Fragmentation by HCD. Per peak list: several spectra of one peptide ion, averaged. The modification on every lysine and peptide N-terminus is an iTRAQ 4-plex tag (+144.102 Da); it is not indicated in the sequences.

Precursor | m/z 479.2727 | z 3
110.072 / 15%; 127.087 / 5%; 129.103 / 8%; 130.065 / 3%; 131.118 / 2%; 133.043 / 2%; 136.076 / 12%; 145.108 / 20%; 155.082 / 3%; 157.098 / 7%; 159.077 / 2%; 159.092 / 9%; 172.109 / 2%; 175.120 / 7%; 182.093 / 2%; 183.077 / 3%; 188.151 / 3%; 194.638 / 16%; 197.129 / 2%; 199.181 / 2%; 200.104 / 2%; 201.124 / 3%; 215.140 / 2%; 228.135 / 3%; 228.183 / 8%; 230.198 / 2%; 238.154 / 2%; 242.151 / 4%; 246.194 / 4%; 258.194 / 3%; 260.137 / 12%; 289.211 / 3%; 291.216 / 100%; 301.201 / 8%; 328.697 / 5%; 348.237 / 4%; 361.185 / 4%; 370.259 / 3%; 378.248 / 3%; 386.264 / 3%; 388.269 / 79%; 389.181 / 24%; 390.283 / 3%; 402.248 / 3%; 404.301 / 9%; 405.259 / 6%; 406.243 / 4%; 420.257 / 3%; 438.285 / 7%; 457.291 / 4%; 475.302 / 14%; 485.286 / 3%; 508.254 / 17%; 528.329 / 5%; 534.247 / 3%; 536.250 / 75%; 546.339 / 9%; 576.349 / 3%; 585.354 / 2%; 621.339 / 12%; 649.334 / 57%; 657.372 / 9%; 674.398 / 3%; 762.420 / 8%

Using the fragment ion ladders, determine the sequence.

Neutral mass 1434.796 Da (precursor m/z 479.2727, 3+).

y series | from C-terminus | start H2O + H+ (19.018):
y1 291.216: +272.198 = K(+144.10)
y2 388.269: +97.053 = P
y3 475.302: +87.033 = S
y4 546.339: +71.037 = A
y5 674.398: +128.059 = Q
How far from the last y ion to MH+? 761.41 = an unresolved gap

b-ion series, N-terminus onward, starting at 1.007 (a proton):
b1 260.137: +259.130 = D with the terminal +144.10
b2 389.181: +129.044 = E
b3 536.250: +147.069 = F
b4 649.334: +113.084 = L/I
b5 762.420: +113.086 = L/I

The peptide comes out as DEFLIQASPK, calculated mass 1434.796 Da. The mass differences alone cannot distinguish L from I.

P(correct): 99%
Interpreted peaks: 145.11 [whole tag]; 159.08 [int AS]; 172.11 [int QA-CO]; 194.64 [y2++]; 200.10 [int QA]; 238.15 [y3++]; 242.15 [int IQ]; 260.14 [b1]; 291.22 [y1]; 328.70 [y5-H2O++]; 361.19 [a2]; 370.26 [y2-H2O]; 388.27 [y2]; 389.18 [b2]; 457.29 [y3-H2O]; 475.30 [y3]; 508.25 [a3]; 528.33 [y4-H2O]; 536.25 [b3]; 546.34 [y4]; 621.34 [a4]; 649.33 [b4]; 657.37 [y5-NH3]; 674.40 [y5]; 762.42 [b5]